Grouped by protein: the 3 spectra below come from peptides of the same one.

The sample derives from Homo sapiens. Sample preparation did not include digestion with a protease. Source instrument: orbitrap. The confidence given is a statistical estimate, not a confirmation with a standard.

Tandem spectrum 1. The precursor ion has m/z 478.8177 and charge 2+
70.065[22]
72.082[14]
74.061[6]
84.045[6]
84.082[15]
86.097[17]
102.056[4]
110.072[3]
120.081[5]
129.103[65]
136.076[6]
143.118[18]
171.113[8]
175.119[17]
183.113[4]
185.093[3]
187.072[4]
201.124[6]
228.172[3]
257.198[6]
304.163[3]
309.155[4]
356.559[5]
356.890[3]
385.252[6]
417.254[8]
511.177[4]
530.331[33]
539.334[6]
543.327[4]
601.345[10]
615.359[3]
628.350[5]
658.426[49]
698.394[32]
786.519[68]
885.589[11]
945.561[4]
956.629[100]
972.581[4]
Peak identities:
- y1 +R, 175.119
- y2 +E, 304.163
- y4 +LI, 530.331
- y5 +K, 658.426
- y6 +K, 786.519
- y7 +V, 885.589
- b2 +AV, 171.113
- y6-17^2, 385.252
- a2, 143.118
- parent, 956.629
- internal VK, 228.172
- internal KK, 257.198
- imm V, 72.082
- imm E-18, 84.045
- imm K-17, 84.082
- imm L/I, 86.097
- imm E, 102.056
Top hit: AVKKLIER 0.99

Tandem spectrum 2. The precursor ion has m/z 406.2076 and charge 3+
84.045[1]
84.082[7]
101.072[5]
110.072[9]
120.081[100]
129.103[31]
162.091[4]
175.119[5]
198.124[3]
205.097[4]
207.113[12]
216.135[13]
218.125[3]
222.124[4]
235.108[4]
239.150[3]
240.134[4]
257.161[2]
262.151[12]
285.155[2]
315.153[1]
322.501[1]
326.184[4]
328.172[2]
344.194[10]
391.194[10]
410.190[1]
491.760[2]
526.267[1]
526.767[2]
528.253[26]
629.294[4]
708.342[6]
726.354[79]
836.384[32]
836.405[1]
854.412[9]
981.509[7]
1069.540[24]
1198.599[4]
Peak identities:
- y1 +R, 175.119
- y2 +S, 262.151
- y3 +E, 391.194
- y4 +H, 528.253
- y5^2 +T, 315.153
- y6 +P, 726.354
- y7 +Q, 854.412
- y8^2 +K, 491.760
- y8^3, 328.172
- y9 +S, 1069.540
- b2 +FS, 235.108
- y6-18, 708.342
- y7-18, 836.405
- y9-18^2, 526.267
- a2, 207.113
- internal SK-18, 198.124
- internal SK, 216.135
- internal KQ, 257.161
- internal SKQ-18, 326.184
- internal SKQ, 344.194
- imm E-18, 84.045
- imm K-17, 84.082
- imm Q, 101.072
- imm H, 110.072
- imm F, 120.081
Top hit: FSKQPTHESR 0.99

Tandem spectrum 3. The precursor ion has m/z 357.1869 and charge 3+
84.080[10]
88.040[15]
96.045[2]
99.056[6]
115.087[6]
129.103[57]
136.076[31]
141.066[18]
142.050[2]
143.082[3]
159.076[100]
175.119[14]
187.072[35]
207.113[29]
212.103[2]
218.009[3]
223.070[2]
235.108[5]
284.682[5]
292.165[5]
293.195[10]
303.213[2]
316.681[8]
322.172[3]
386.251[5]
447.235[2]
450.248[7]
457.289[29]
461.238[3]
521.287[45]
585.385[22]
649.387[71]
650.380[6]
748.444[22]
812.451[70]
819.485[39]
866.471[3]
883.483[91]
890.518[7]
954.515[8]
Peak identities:
- y1 +R, 175.119
- y2 +K, 303.213
- y3 +M(ox), 450.248
- y4 +A, 521.287
- y5 +K, 649.387
- y6 +Y, 812.451
- y7 +A, 883.483
- y8 +A, 954.515
- b2 +DA, 187.072
- y3-64, 386.251
- y4-64, 457.289
- y5-64, 585.385
- y5-17^2, 316.681
- y6-64, 748.444
- y7-64, 819.485
- y7-17, 866.471
- y8-64, 890.518
- a1, 88.040
- a2, 159.076
- internal AA-28, 115.087
- internal AA, 143.082
- internal AY-28, 207.113
- internal AY, 235.108
- internal YK, 292.165
- imm K-17, 84.080
- imm Y, 136.076
Top hit: DAAYKAM(ox)KR 0.99

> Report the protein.
Unconventional myosin-Id (MYO1D, O94832).

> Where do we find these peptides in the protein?
DAAYKAMKR (83-91), AVKKLIER (658-665), FSKQPTHESR (932-941).

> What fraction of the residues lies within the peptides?
covered=27; length=1006 residues; coverage=3%